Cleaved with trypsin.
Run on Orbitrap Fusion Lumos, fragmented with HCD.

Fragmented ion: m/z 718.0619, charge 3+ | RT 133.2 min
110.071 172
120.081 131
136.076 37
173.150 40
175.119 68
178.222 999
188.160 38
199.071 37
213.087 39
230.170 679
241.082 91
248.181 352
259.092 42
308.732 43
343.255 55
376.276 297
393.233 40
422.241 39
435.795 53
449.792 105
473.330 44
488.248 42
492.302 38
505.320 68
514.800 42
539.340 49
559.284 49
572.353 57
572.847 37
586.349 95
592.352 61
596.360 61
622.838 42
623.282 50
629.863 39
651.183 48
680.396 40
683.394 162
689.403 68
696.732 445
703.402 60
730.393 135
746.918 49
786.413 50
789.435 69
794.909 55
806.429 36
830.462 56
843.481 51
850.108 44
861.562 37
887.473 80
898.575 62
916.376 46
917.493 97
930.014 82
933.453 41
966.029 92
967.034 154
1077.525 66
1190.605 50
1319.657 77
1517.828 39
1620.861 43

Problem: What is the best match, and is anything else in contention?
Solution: (+229.16)-M(+15.99)K(+229.16)VELC(+57.02)SFSGYK(+229.16)
Estimated probability: 99%

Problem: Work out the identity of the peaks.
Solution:
| m/z | ion |
|---|---|
| 376.276 | y1 |
| 539.340 | y2 |
| 596.360 | y3 |
| 683.394 | y4 |
| 830.462 | y5 |
| 917.493 | y6 |
| 1077.525 | y7 |
| 1190.605 | y8 |
| 1319.657 | y9 |
| 898.575 | b4-CH4SO |
| 696.732 | precursor-CH4SO^3 |
| 120.081 | immonium F |
| 136.076 | immonium Y |
| 230.170 | tag ion |